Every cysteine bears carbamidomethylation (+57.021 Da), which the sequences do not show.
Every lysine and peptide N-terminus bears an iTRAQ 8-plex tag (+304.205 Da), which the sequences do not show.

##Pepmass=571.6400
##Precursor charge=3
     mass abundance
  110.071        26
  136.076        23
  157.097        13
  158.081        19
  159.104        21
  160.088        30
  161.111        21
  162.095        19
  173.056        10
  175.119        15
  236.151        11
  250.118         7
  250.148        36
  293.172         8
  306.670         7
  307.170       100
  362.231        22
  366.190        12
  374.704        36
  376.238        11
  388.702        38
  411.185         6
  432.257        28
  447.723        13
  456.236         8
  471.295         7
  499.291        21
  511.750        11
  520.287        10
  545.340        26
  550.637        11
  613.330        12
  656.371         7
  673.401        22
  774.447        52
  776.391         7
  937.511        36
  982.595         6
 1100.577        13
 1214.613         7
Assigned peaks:
y1 +R: 175.119
y4 +GVT: 432.257
y5 +L: 545.340
y6 +Q: 673.401
y7 +T: 774.447
y8 +Y: 937.511
y9 +Y: 1100.577
y10 +N: 1214.613
b1 +G: 362.231
b2 +H: 499.291
b2++: 250.148
b3 +N: 613.330
b3++: 307.170
b4 +Y: 776.391
b4++: 388.702
y6-NH3: 656.371
b6-H2O++: 511.750
a2: 471.295
internal GV: 157.097
Imm-H: 110.071
Imm-Y: 136.076
Proposed sequence: GHNYYTQLGVTR, probability 0.99
PTMs: only the fixed ones | Chemical formula: C69[13C]7H117N22[15N]O22 | Theoretical neutral mass: 1711.8949 Da | Error: +1.9 ppm | Bond coverage: 9 of 11 | Source protein: J domain-containing protein (PHATRDRAFT_43061, B7FQH8) | Species: Phaeodactylum tricornutum | Observed mass: 1711.898 Da

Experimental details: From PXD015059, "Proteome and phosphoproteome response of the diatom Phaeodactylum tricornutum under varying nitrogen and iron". The sample under study is from Phaeodactylum tricornutum. Conditions of this sample: material: cells. Cleaved with trypsin. What were the spectra measured on? LTQ Orbitrap Velos.